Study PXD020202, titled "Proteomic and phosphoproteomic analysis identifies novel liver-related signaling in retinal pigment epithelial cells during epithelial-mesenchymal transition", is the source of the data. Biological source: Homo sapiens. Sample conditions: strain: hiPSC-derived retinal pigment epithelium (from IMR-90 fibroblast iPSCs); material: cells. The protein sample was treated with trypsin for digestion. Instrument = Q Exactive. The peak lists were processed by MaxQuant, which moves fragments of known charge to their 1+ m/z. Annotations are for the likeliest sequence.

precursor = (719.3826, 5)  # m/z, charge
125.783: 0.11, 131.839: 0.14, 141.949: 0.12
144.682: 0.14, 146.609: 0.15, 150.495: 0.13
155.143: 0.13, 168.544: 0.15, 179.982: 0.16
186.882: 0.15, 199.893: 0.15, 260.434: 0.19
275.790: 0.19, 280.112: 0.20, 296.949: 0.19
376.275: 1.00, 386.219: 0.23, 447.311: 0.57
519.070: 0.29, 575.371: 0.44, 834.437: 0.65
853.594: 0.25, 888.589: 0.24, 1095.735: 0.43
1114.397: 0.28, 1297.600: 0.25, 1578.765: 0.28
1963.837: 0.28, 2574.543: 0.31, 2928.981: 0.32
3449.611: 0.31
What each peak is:
- y1 +K(+229.16), 376.275
- y2 +A, 447.311
- y3 +Q, 575.371
- b6, 834.437
Rank 1: (+229.16)-LSDSTTGADSLLDISSEADQQDLLSLLQAK(+229.16) (prob. 60%)
Observed mass: 3591.877 Da